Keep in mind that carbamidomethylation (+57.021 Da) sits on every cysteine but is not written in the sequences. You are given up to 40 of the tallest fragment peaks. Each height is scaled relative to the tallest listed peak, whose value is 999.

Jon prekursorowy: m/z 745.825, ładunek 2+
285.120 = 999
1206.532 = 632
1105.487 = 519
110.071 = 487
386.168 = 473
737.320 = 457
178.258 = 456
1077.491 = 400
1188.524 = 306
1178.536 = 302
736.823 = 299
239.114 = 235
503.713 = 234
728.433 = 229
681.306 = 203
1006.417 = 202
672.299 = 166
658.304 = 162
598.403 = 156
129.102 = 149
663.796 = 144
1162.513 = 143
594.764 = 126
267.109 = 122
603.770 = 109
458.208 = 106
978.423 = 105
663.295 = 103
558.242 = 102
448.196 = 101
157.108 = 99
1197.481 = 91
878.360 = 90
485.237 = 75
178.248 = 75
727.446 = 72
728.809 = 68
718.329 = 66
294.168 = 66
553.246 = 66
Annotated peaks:
  285.120 y2
  1206.532 b10
  1105.487 b9
  110.071 Imm-H
  386.168 y3
  737.320 p-NH3^2
  1077.491 a9
  1188.524 b10-H2O
  1178.536 a10
  736.823 p-H2O^2
  239.114 TH internal
  503.713 b8^2
  1006.417 b8
  672.299 b11^2
  663.796 b11-H2O^2 13C
  594.764 b10-H2O^2
  267.109 y2-H2O
  603.770 b10^2
  978.423 a8
  663.295 b11-H2O^2
  1197.481 y10
  878.360 b7
  485.237 y4
  718.329 b6
  294.168 b2
  553.246 b9^2
Best hit: RHSSYSCQVTHE (high)
Formula: C60H91N21O22S; Calculated monoisotopic mass: 1489.6368 Da; Bond coverage: 7 of 11; Order taken from the database: R1-H2, S3-S6

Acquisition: Sample species: Homo sapiens. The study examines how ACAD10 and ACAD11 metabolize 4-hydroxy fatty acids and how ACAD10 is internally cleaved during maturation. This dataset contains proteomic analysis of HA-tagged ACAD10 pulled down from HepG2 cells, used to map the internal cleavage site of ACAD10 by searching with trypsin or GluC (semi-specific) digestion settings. Recorded for this sample: material: cell lysate affinity pull-down; extract: anti-HA pull-down. Proteolysis: Glu-C. Acquisition details: instrument Orbitrap Fusion Lumos, fragmentation HCD.